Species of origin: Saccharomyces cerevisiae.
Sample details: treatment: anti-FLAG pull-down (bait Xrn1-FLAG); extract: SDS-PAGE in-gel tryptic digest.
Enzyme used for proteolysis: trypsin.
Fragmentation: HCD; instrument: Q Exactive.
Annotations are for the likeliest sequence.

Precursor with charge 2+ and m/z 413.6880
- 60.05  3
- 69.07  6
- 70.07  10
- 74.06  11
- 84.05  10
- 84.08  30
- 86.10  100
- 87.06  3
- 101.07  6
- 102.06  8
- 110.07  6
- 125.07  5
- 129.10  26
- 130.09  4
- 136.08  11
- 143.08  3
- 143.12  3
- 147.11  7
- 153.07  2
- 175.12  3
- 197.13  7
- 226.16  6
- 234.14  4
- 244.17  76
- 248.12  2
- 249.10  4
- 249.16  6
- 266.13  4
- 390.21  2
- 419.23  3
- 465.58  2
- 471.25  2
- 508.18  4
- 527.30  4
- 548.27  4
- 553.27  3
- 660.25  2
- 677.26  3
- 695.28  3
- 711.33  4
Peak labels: 175.12 [y1], 390.21 [y3], 553.27 [y4], 60.05 [imm S], 74.06 [imm T], 84.05 [imm E-H2O], 87.06 [imm N], 102.06 [imm E], 136.08 [imm Y]
Top candidate: GSEYTNR
How sure: probable, 90%
Lower-ranked matches: none
Modifications: none
Formula: C33H51N11O14
Intensity explained: 13%
Observed mass: 825.361 Da